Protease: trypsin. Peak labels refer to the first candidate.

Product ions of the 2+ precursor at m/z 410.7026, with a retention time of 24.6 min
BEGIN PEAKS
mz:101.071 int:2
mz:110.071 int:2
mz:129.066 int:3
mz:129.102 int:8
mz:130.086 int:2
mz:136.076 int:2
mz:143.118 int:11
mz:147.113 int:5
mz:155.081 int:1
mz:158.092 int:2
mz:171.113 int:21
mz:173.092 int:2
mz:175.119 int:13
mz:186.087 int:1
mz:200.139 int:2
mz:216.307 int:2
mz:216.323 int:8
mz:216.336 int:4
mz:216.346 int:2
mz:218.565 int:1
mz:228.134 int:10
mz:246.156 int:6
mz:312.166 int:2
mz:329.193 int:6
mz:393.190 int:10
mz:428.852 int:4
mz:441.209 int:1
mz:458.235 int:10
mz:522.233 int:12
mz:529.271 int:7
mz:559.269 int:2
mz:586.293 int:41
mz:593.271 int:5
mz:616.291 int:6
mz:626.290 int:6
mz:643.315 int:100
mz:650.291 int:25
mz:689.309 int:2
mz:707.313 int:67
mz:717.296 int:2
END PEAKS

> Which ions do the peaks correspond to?
y(7)-64	643.32
y(7)	707.31
y(6)-64	586.29
y(6)	650.29
b(2)	171.11
y(1)	175.12
y(4)	522.23
a(2)	143.12
b(3)	228.13
y(4)-64	458.24
y(3)	393.19
y(5)-64	529.27
y(2)	246.16
y(3)-64	329.19
y(5)	593.27
int(GA)	129.07
int(GA-28)	101.07
y(1)-17	158.09
y(7)-18	689.31
a(3)	200.14
int(GGA)	186.09

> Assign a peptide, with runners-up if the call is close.
LGGAEM(ox)AR, 99%

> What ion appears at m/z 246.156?
The peak at m/z 246.156 belongs to y(2), i.e. the last 2 residues (AR), charge 1+.

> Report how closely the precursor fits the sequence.
The mass error is -0.3 ppm, as the calculated m/z is 410.7027.

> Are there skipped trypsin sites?
Zero.

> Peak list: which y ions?
y1, y2, y3, y4, y5, y6 and y7.